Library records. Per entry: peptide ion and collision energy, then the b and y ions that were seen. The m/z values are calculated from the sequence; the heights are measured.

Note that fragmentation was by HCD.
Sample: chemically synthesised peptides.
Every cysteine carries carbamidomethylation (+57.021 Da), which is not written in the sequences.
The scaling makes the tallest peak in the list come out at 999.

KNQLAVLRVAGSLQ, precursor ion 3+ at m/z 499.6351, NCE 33
```
mz 147.076 intensity 999 y1
mz 243.145 intensity 30 b2
mz 260.160 intensity 70 y2
mz 371.204 intensity 30 b3
mz 462.293 intensity 40 b8++
mz 484.288 intensity 30 b4
mz 511.827 intensity 20 b9++
mz 547.346 intensity 50 b10++
mz 555.325 intensity 30 b5
mz 575.856 intensity 80 b11++
mz 619.372 intensity 410 b12++
mz 654.393 intensity 20 b6
mz 675.914 intensity 100 b13++
```

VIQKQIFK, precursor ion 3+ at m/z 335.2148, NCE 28
```
mz 147.113 intensity 979 y1
mz 213.160 intensity 80 b2
mz 294.181 intensity 999 y2
mz 341.218 intensity 160 b3
mz 396.242 intensity 100 y6++
mz 407.265 intensity 340 y3
mz 452.784 intensity 170 y7++
mz 535.324 intensity 210 y4
mz 663.419 intensity 470 y5
mz 791.477 intensity 220 y6
```

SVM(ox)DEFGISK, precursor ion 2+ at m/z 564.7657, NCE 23
```
mz 147.113 intensity 30 y1
mz 187.108 intensity 380 b2
mz 234.145 intensity 210 y2
mz 334.143 intensity 90 b3
mz 347.229 intensity 20 y3
mz 404.250 intensity 80 y4
mz 449.170 intensity 30 b4
mz 471.715 intensity 949 y8++
mz 521.250 intensity 120 y9++
mz 551.319 intensity 110 y5
mz 578.213 intensity 30 b5
mz 680.361 intensity 70 y6
mz 725.281 intensity 10 b6
mz 782.303 intensity 30 b7
mz 795.388 intensity 330 y7
mz 895.387 intensity 50 b8
mz 942.424 intensity 999 y8
mz 982.419 intensity 10 b9
```

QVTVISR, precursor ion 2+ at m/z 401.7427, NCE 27
```
mz 175.119 intensity 70 y1
mz 228.134 intensity 60 b2
mz 237.655 intensity 20 y4++
mz 262.151 intensity 220 y2
mz 288.179 intensity 30 y5++
mz 329.182 intensity 10 b3
mz 375.235 intensity 689 y3
mz 474.303 intensity 260 y4
mz 575.351 intensity 999 y5
mz 674.420 intensity 60 y6
```

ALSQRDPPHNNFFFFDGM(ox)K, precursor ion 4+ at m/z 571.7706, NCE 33
```
mz 147.113 intensity 80 y1
mz 185.128 intensity 60 b2
mz 294.148 intensity 30 y2
mz 307.136 intensity 60 y5++
mz 351.170 intensity 260 y3
mz 380.670 intensity 30 y6++
mz 384.704 intensity 20 b7++
mz 410.871 intensity 10 b11+++
mz 433.230 intensity 30 b8++
mz 466.197 intensity 360 y4
mz 501.759 intensity 120 b9++
mz 556.320 intensity 40 b5
mz 558.781 intensity 230 b10++
mz 613.265 intensity 440 y5
mz 615.802 intensity 999 b11++
mz 671.347 intensity 999 b6
mz 689.337 intensity 699 b12++
mz 760.333 intensity 340 y6
mz 762.871 intensity 220 b13++
mz 768.400 intensity 60 b7
mz 836.405 intensity 40 b14++
mz 865.453 intensity 20 b8
mz 907.402 intensity 50 y7
mz 1002.512 intensity 70 b9
```

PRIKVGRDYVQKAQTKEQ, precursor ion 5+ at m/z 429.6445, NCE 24
```
mz 147.076 intensity 679 y1
mz 248.174 intensity 999 b4++
mz 254.161 intensity 679 b2
mz 269.849 intensity 40 b7+++
mz 276.119 intensity 80 y2
mz 297.708 intensity 440 b5++
mz 308.191 intensity 959 b8+++
mz 317.164 intensity 80 y5++
mz 352.682 intensity 120 y6++
mz 362.545 intensity 120 b9+++
mz 367.245 intensity 160 b3
mz 395.568 intensity 200 b10+++
mz 404.214 intensity 240 y3
mz 408.219 intensity 320 y10+++
mz 416.730 intensity 80 y7++
mz 438.254 intensity 400 b11+++
mz 461.783 intensity 80 b8++
mz 480.759 intensity 240 y8++
mz 480.953 intensity 120 b12+++
mz 495.340 intensity 440 b4
mz 517.602 intensity 759 y13+++
mz 530.293 intensity 80 y9++
mz 543.314 intensity 80 b9++
mz 550.625 intensity 919 y14+++
mz 581.000 intensity 120 b15+++
mz 592.849 intensity 160 b10++
mz 611.825 intensity 160 y10++
mz 623.699 intensity 120 b16+++
mz 633.320 intensity 200 y5
mz 656.878 intensity 240 b11++
mz 704.357 intensity 80 y6
```